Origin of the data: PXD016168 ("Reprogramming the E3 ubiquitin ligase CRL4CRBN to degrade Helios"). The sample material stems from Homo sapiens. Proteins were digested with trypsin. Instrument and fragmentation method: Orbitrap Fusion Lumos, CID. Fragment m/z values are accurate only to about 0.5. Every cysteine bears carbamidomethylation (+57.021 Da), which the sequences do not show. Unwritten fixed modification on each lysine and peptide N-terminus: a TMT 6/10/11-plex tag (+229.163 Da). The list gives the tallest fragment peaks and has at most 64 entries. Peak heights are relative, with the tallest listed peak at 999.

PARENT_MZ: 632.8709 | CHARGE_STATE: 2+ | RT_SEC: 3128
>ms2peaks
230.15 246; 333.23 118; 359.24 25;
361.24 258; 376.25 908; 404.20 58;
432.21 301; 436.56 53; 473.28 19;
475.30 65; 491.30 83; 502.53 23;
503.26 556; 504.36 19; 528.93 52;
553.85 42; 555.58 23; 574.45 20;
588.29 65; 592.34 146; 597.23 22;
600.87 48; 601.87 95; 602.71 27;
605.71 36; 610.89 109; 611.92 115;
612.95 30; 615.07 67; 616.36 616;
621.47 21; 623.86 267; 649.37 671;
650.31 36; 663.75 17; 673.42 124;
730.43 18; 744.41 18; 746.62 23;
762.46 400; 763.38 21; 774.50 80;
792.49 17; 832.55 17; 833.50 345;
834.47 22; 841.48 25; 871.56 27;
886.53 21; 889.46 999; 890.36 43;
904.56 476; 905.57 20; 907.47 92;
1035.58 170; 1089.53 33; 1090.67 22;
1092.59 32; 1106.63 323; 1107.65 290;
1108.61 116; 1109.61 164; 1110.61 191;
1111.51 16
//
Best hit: MAAIGTDK [about even, 60%]; else MAALGTDK [about even, 40%]
Leucine and isoleucine cannot be told apart here.
Precursor neutral mass: 1263.727 Da
Fragment matches, assuming the first:
  333.23 a1
  359.24 y1-NH3
  361.24 b1
  376.25 y1
  404.20 a2
  432.21 b2
  473.28 y2-H2O
  475.30 a3
  491.30 y2
  503.26 b3
  504.36 b3 isotope
  592.34 y3
  616.36 b4
  623.86 parent-H2O++
  649.37 y4
  650.31 y4 isotope
  673.42 b5
  744.41 y5-H2O
  762.46 y5
  763.38 y5 isotope
  774.50 b6
  833.50 y6
  834.47 y6 isotope
  871.56 b7-H2O
  886.53 y7-H2O
  889.46 b7
  890.36 b7 isotope
  904.56 y7
  905.57 y7 isotope